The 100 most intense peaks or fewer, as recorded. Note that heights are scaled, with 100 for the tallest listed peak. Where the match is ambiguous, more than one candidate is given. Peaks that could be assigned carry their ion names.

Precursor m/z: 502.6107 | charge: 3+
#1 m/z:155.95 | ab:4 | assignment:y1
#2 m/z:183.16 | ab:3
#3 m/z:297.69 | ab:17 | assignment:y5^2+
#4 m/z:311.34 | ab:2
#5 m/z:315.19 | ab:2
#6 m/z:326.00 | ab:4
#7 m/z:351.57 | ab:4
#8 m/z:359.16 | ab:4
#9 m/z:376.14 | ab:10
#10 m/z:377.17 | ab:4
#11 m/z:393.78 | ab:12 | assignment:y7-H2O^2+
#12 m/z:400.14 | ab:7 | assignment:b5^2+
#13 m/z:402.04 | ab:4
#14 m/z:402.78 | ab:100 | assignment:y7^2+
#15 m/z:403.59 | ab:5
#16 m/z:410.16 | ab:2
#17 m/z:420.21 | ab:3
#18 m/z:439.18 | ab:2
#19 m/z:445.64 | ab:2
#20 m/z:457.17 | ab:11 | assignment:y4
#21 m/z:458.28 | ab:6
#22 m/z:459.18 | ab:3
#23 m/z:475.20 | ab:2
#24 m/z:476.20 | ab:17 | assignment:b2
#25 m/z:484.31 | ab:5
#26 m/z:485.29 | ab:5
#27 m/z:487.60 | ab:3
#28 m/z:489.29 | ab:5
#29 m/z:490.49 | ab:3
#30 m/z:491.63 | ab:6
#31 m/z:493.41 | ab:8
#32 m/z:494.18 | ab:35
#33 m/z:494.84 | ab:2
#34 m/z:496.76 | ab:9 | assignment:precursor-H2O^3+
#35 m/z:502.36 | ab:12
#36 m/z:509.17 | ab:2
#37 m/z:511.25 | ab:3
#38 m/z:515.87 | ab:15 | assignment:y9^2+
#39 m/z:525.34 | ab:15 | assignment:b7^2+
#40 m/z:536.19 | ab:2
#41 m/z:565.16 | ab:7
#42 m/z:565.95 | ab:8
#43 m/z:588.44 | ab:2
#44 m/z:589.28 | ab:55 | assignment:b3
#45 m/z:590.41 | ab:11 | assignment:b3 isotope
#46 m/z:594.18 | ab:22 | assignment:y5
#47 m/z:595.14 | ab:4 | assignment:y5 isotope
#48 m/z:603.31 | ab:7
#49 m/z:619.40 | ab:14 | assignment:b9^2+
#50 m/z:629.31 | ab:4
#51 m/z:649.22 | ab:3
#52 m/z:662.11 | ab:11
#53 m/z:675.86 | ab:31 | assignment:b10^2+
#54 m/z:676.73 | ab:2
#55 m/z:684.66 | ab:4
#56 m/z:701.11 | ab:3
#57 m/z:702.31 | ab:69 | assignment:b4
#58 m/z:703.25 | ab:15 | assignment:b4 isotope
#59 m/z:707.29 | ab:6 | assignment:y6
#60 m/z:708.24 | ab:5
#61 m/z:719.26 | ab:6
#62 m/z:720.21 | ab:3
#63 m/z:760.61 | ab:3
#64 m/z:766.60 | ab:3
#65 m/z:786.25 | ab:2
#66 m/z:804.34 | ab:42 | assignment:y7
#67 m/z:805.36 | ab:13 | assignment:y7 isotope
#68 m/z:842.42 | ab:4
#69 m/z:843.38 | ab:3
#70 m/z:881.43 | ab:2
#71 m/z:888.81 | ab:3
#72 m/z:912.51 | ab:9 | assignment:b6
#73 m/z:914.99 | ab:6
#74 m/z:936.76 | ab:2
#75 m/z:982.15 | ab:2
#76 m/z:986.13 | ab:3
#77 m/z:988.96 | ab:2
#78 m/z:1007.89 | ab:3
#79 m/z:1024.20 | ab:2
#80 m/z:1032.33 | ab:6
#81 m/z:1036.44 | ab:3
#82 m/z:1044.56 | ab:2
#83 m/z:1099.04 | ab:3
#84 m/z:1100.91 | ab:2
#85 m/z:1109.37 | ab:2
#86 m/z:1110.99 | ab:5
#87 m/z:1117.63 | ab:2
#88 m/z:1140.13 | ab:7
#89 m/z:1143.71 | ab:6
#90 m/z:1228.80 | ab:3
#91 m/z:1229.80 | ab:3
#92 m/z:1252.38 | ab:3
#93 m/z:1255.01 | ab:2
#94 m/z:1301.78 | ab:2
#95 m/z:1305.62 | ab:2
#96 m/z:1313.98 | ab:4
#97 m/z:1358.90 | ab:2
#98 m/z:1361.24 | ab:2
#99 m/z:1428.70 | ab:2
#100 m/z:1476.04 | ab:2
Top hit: [TMT6plex]-MDLLPLHMGLH (very high)
Modifications: a TMT 6/10/11-plex tag on the N-terminus
Precursor error: +0.4 ppm
Share of listed intensity explained: 61%
Bond coverage: 8 of 10
From protein: Protein-glutamine gamma-glutamyltransferase 2 (TGM2, P21980)
Protein positions: 652-662
Protein's organism: Homo sapiens

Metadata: Species of origin: Homo sapiens. The study engineers an Fc-based transport vehicle binding CD98hc (SLC3A2) to carry antibodies across the blood-brain barrier, and characterises its kinetics and biodistribution in knock-in mice and cynomolgus monkeys. These runs are TMT-multiplexed proteomics of isolated brain vessels (capillaries), likely used to profile membrane transporter targets such as CD98hc at the blood-brain barrier. The runs are two TMT sets, each split into 8 high-pH fractions. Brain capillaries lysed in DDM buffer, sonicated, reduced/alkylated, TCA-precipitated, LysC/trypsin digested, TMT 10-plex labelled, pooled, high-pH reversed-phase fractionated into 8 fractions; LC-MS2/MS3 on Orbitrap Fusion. The enzyme used for digestion was trypsin. Acquisition details: instrument Orbitrap Fusion, fragmentation CID. Expect fragment mass errors of up to 0.5 m/z.